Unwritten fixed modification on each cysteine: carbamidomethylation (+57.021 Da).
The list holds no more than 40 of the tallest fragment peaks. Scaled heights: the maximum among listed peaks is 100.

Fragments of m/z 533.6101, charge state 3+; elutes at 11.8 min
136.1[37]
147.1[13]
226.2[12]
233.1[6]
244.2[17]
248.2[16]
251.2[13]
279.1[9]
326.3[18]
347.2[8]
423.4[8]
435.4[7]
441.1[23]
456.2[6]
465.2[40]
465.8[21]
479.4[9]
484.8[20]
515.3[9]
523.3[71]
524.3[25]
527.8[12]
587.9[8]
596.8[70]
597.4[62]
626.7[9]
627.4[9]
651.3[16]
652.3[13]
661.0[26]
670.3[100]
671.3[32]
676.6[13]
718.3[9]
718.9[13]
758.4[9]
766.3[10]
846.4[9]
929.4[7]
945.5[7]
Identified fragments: {"y1 +K": 147.1, "y2 +T": 248.2, "y3 +V": 347.2, "y6 +PPE": 670.3, "y11++": 596.8, "y12++ +K": 661.0, "y12+++": 441.1, "b2 +YD": 279.1, "b8": 929.4, "b8++": 465.2, "b11++ +PPE": 626.7, "b12++ +V": 676.6, "y11-H2O++": 587.9, "b8-H2O++": 456.2, "a2": 251.2, "precursor-H2O+++": 527.8, "Imm-Y": 136.1, "y6 isotope": 671.3}
Candidate sequences:
1. YDKPGRPDPPEVTK (0.99)
Mods: none
Molecular formula: C71H111N19O23
Theoretical neutral mass: 1597.8100 Da
Precursor error: -1.0 ppm
Bonds covered: 6 of 13
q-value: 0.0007
Organism: Homo sapiens

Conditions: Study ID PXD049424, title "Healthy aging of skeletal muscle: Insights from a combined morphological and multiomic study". Sample from Homo sapiens. The sample: material: skeletal muscle biopsy; clinical group: healthy (no neuromuscular disorder); extract: whole tissue protein lysate, tryptic digest. enzyme=trypsin. The measurements used Orbitrap Fusion Lumos as the mass spectrometer and HCD for fragmentation. Fragment m/z values are accurate only to about 0.5.